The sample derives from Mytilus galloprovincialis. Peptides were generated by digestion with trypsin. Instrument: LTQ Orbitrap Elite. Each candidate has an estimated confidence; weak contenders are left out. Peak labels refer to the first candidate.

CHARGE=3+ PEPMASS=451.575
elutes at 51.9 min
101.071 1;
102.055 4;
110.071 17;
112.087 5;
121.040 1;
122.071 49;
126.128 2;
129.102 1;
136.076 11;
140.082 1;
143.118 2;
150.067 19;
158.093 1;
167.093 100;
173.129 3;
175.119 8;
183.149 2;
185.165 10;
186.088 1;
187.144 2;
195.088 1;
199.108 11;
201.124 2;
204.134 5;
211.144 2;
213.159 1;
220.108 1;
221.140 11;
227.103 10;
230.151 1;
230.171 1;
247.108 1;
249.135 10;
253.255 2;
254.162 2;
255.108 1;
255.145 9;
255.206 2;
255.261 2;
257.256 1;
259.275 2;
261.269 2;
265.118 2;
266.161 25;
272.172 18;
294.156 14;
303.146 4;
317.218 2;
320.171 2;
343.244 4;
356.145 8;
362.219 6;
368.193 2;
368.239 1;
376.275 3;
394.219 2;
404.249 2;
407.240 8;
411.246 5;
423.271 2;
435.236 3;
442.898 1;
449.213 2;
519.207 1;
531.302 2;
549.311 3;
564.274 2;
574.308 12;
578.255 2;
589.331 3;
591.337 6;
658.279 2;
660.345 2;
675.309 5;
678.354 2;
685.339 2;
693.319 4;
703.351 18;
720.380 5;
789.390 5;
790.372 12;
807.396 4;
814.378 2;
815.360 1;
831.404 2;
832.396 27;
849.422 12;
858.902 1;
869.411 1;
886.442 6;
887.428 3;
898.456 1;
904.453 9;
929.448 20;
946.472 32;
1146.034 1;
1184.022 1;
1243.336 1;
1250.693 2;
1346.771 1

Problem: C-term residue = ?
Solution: Arginine (R)

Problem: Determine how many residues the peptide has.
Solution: 10 residues long.

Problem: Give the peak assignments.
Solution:
102.06  imm(E)
110.07  imm(H)
112.09  imm(R-NH3)
136.08  imm(Y)
158.09  y1-NH3
167.09  a1
175.12  y1
183.15  internal LP-CO
185.17  internal VL-CO
195.09  b1
199.11  internal PE-CO
211.14  internal LP
213.16  internal VL
227.10  internal PE
254.16  y2-H2O
255.15  y2-NH3
266.16  a2
272.17  y2
294.16  b2
320.17  internal YR
356.15  internal PEE
407.24  b3
411.25  y3-NH3
449.21  internal EYR
519.21  internal PEEY
574.31  y4-NH3
578.26  internal EEYR
591.34  y4
675.31  internal PEEYR
703.35  y5-NH3
720.38  y5
831.40  y6-H2O
832.40  y6-NH3
849.42  y6
929.45  y7-NH3
946.47  y7

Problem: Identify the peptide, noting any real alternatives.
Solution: (cam)-HVLPEEYRPR, 85% or H(cam)VLPEEYRPR, 5%